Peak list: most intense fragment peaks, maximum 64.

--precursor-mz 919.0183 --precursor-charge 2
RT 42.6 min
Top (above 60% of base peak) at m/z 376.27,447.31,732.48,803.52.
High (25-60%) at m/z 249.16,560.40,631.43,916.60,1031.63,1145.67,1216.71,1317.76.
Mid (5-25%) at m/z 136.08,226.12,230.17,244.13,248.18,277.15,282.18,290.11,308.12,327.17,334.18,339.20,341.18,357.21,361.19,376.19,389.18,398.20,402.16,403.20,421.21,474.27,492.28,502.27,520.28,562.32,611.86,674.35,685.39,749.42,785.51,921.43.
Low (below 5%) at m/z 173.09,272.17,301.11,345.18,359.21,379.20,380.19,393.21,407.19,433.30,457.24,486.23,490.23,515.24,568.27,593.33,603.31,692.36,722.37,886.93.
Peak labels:
376.27: y1 +K(tmt)
447.31: y2 +A
560.40: y3 +I
631.43: y4 +A
732.48: y5 +T
803.52: y6 +A
916.60: y7 +I
1031.63: y8 +D
1145.67: y9 +N
1216.71: y10 +A
1317.76: y11 +T
277.15: b2 +LY
334.18: b3 +G
421.21: b4 +S
520.28: b5 +V
692.36: b7 +TA
921.43: b9 +ND
785.51: y6-H2O
403.20: b4-H2O
502.27: b5-H2O
603.31: b6-H2O
674.35: b7-H2O
249.16: a2
393.21: a4
492.28: a5
173.09: int(TA)
226.12: int(GSV-H2O)
244.13: int(GSV)
290.11: int(YGS-H2O)
301.11: int(AND)
308.12: int(YGS)
345.18: int(GSVT)
357.21: int(IATA)
402.16: int(TAND)
407.19: int(YGSV)
136.08: imm(Y)
230.17: cleaved tag
Match: LYGSVTANDIATAIAK(tmt) - 0.99
Molecular formula: C79[13C]4H138N19[15N]O26
Order not fixed by the main ion series: L1-Y2

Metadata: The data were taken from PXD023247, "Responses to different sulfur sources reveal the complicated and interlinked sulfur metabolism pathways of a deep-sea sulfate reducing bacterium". Species sampled: Oceanidesulfovibrio marinus. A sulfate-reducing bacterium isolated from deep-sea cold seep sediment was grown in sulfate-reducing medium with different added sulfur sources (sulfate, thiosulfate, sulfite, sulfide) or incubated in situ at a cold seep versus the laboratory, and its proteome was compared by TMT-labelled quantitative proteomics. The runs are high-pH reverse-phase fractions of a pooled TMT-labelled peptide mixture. Protease for the digest: trypsin. The instrument was Q Exactive Plus, and the fragmentation method was HCD.